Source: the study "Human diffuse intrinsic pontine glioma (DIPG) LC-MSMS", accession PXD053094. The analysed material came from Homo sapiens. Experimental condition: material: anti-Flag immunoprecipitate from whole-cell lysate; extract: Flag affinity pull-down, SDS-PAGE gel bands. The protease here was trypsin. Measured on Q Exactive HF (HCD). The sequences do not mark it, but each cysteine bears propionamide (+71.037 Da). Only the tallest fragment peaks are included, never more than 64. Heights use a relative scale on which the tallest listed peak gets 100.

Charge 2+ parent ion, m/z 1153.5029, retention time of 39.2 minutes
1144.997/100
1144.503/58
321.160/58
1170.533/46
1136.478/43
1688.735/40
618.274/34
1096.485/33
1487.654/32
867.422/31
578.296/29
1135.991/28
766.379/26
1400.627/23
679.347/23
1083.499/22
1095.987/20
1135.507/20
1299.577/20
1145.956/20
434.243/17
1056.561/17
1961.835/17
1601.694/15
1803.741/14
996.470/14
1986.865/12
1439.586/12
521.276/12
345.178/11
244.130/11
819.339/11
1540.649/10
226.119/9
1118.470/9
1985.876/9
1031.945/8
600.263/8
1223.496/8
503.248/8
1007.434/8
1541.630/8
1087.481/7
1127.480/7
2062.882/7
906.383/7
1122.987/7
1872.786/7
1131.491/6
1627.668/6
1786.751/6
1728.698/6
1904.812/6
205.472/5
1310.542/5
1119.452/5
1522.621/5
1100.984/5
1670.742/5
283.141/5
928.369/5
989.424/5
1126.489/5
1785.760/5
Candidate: DKTGTDSNSTESSETSTGSLCK, probability 99%
Formula: C88H148N26O44S
Monoisotopic mass: 2304.9863 Da
Intensity explained: 87%
Cleavages seen: 20 of 21
Source protein: Formin-binding protein 4 (FNBP4, Q8N3X1)
Location: 653-674
Peak annotations: 226.119 b_2-H2O; 244.130 b_2; 321.160 y_2; 345.178 b_3; 434.243 y_3; 503.248 b_5; 521.276 y_4; 578.296 y_5; 600.263 b_6-H2O; 618.274 b_6; 679.347 y_6; 766.379 y_7; 819.339 b_8; 867.422 y_8; 906.383 b_9; 928.369 b_19-NH3²⁺; 989.424 b_10-H2O; 996.470 y_9; 1007.434 b_10; 1031.945 y_20²⁺; 1083.499 y_10; 1087.481 y_21-NH3²⁺; 1095.987 y_21²⁺; 1096.485 y_21²⁺ 13C; 1118.470 b_11-H2O; 1119.452 b_11-NH3; 1136.478 b_11; 1144.503 precursor-H2O²⁺; 1144.997 precursor-NH3²⁺; 1170.533 y_11; 1223.496 b_12; 1299.577 y_12; 1310.542 b_13; 1400.627 y_13; 1439.586 b_14; 1487.654 y_14; 1522.621 b_15-H2O; 1540.649 b_15; 1601.694 y_15; 1627.668 b_16; 1670.742 y_16-H2O; 1688.735 y_16; 1728.698 b_17; 1786.751 y_17-NH3; 1803.741 y_17; 1872.786 b_19; 1904.812 y_18; 1961.835 y_19; 1985.876 b_20; 1986.865 b_20 13C; 2062.882 y_20